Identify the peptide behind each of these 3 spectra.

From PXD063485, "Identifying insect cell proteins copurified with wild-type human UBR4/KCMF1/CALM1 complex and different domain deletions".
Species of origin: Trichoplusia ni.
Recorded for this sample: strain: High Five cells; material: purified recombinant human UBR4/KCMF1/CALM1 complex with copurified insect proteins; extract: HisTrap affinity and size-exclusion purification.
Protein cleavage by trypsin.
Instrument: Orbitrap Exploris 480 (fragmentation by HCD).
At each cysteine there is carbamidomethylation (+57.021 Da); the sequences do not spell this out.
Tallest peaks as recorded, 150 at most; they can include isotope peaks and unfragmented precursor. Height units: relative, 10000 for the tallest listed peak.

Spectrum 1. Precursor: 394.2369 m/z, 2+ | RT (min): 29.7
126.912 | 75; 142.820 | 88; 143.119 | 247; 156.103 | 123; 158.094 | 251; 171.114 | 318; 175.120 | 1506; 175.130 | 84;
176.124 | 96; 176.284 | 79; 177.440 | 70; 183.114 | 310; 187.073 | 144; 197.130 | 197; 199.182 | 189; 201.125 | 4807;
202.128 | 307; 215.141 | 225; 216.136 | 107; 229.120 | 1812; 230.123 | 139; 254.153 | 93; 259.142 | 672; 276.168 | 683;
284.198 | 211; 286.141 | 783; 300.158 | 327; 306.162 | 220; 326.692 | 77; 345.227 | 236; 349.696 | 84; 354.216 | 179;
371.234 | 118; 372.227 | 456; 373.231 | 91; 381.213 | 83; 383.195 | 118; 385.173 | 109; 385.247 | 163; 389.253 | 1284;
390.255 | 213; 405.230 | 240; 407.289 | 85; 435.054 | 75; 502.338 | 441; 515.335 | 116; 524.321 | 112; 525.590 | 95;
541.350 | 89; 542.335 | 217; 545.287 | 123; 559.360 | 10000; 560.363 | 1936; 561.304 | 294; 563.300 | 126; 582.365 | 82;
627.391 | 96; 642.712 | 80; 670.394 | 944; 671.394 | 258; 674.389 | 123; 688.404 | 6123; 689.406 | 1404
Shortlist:
1. VEGLLTR: secure, 99%
Peak labels:
internal-GL-CO	143.119
y1-NH3	158.094
internal-GL	171.114
y1	175.120
y1 iso1	176.124
internal-EG	187.073
internal-LT-H2O	197.130
a2	201.125
a2 iso1	202.128
internal-LT	215.141
b2	229.120
b2 iso1	230.123
y2-NH3	259.142
y2	276.168
internal-GLL	284.198
b3	286.141
internal-EGL	300.158
y3-NH3	372.227
y3-NH3 iso1	373.231
b4-H2O	381.213
internal-GLLT	385.247
y3	389.253
y3 iso1	390.255
y4	502.338
y5-H2O	541.350
y5-NH3	542.335
y5	559.360
y5 iso1	560.363
y6-H2O	670.394
y6-H2O iso1	671.394
y6	688.404
y6 iso1	689.406

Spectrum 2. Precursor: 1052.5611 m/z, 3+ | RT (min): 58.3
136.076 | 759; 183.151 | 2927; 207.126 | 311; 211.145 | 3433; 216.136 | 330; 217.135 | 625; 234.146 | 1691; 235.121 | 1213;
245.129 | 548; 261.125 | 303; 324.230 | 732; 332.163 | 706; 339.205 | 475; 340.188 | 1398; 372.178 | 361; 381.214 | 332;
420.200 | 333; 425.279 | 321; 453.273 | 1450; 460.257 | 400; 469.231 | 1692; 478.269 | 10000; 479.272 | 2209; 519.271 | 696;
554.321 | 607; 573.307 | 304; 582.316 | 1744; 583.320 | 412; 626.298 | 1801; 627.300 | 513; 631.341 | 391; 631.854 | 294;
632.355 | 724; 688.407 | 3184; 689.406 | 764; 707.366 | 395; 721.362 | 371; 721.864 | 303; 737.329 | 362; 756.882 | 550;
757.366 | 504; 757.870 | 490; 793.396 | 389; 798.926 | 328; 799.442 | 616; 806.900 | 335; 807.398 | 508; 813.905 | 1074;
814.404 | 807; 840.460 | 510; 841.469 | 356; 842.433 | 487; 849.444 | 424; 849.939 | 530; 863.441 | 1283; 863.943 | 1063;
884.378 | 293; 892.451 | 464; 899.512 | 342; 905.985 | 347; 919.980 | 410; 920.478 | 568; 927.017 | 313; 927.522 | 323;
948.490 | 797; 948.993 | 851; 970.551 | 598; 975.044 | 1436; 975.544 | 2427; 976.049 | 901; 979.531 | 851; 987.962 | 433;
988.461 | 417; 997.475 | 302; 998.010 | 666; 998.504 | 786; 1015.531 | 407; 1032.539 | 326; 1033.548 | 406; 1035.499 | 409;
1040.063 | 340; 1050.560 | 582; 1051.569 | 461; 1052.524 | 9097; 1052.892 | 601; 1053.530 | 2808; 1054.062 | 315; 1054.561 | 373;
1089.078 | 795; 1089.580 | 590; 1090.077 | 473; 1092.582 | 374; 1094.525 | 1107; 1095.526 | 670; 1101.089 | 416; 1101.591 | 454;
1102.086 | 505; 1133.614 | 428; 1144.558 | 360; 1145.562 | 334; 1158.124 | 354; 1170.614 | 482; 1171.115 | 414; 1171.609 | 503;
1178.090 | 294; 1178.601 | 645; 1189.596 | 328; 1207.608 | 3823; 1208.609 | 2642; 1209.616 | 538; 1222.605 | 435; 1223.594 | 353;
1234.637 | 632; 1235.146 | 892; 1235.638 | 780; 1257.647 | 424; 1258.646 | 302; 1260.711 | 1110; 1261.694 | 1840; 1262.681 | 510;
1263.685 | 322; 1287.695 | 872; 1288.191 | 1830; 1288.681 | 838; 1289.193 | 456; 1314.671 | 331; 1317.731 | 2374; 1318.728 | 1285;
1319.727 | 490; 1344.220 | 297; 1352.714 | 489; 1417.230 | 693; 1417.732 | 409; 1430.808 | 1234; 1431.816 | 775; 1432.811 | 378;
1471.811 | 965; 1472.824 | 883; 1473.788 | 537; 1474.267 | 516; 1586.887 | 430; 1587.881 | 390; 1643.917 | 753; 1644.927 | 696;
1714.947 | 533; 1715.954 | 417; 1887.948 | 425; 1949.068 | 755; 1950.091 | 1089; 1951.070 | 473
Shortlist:
1. LPIEEPYLHDPHAGGVLGPLAYQPIPFSK: secure, 99%
Peak labels:
immonium Y	136.076
a2	183.151
internal-PH-CO	207.126
b2	211.145
y2-H2O	216.136
internal-PF-CO	217.135
y2	234.146
internal-PH	235.121
internal-PF	245.129
internal-PY	261.125
b3	324.230
internal-PFS	332.163
internal-QPI	339.205
internal-PIE	340.188
internal-IEE	372.178
y3	381.214
internal-PHAGG	420.200
a4	425.279
b4	453.273
y4-H2O	460.257
internal-PIEE	469.231
y4	478.269
y4 iso1	479.272
internal-PHAGGV	519.271
a5	554.321
internal-PLAYQ	573.307
b5	582.316
b5 iso1	583.320
internal-PYLHD	626.298
internal-PYLHD iso1	627.300
y6	688.407
y6 iso1	689.406
b12^2	721.362
b12^2 iso1	721.864
b13^2	756.882
y7-NH3	799.442
b15^2	813.905
b15^2 iso1	814.404
b7	842.433
b16^2	863.441
b16^2 iso1	863.943
b17^2	919.980
b17^2 iso1	920.478
b18^2	948.490
b18^2 iso1	948.993
y19^2	975.044
y19^2 iso1	975.544
y19^2 iso2	976.049
y8	979.531
y9-NH3	1033.548
y9	1050.560
y9 iso1	1051.569
b21^2	1089.078
b21^2 iso1	1089.580
b21^2 iso2	1090.077
b9	1092.582
y21^2	1101.089
y21^2 iso1	1101.591
y21^2 iso2	1102.086
b22^2	1170.614
b22^2 iso1	1171.115
b22^2 iso2	1171.609
b10-H2O	1189.596
b10	1207.608
b10 iso1	1208.609
b10 iso2	1209.616
b23^2	1234.637
b23^2 iso1	1235.146
b23^2 iso2	1235.638
y11	1260.711
y24^2	1287.695
y24^2 iso1	1288.191
y12	1317.731
y12 iso1	1318.728
y12 iso2	1319.727
y13	1430.808
y13 iso1	1431.816
y13 iso2	1432.811
y15	1586.887
y15 iso1	1587.881
y16	1643.917
y16 iso1	1644.927
y17	1714.947
y17 iso1	1715.954
y19	1949.068

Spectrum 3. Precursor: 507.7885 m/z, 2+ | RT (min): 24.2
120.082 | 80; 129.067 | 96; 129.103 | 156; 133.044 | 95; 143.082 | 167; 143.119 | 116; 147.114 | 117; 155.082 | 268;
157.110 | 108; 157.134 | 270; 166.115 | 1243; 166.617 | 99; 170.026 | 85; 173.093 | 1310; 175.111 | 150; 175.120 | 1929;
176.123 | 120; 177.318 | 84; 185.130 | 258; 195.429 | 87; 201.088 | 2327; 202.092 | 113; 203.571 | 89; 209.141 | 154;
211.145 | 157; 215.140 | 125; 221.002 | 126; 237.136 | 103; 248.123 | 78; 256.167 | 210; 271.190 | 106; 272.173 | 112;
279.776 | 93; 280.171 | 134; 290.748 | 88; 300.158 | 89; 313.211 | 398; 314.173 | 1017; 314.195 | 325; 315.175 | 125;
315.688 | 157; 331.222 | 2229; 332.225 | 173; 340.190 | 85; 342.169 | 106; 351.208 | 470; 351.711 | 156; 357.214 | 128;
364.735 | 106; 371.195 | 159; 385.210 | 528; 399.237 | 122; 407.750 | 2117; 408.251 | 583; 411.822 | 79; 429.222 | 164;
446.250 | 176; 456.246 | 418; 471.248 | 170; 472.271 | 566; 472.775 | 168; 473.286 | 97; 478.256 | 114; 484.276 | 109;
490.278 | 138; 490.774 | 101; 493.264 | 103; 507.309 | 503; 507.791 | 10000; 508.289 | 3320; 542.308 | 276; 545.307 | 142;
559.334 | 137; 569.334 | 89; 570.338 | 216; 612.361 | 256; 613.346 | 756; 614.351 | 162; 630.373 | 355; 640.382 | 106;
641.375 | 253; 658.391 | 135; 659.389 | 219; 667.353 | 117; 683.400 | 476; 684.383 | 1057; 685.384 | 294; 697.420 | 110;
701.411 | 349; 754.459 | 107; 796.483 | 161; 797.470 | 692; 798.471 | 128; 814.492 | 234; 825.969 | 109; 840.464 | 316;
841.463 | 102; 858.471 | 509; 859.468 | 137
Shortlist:
1. AELAAIDRR: secure, 99%
Peak labels:
internal-AA	143.082
y1-H2O	157.110
internal-LA-CO	157.134
a2	173.093
y1	175.120
y1 iso1	176.123
internal-LA	185.130
b2	201.088
b2 iso1	202.092
internal-LAA	256.167
y4^2	280.171
internal-AID	300.158
y2-H2O	313.211
b3	314.173
y2-NH3	314.195
b3 iso1	315.175
y5^2	315.688
y2	331.222
y2 iso1	332.225
y6^2	351.208
y6^2 iso1	351.711
a4	357.214
internal-AAID	371.195
b4	385.210
y7-NH3^2	399.237
y7^2	407.750
y7^2 iso1	408.251
y3-NH3	429.222
y3	446.250
b5	456.246
y8^2	472.271
y8^2 iso1	472.775
parent^2	507.791
parent^2 iso1	508.289
y4-NH3	542.308
y4	559.334
b6	569.334
y5-H2O	612.361
y5-NH3	613.346
y5-NH3 iso1	614.351
y5	630.373
y6-H2O	683.400
y6-NH3	684.383
y6-NH3 iso1	685.384
y6	701.411
y7-H2O	796.483
y7-NH3	797.470
y7-NH3 iso1	798.471
y7	814.492
b8	840.464
b8 iso1	841.463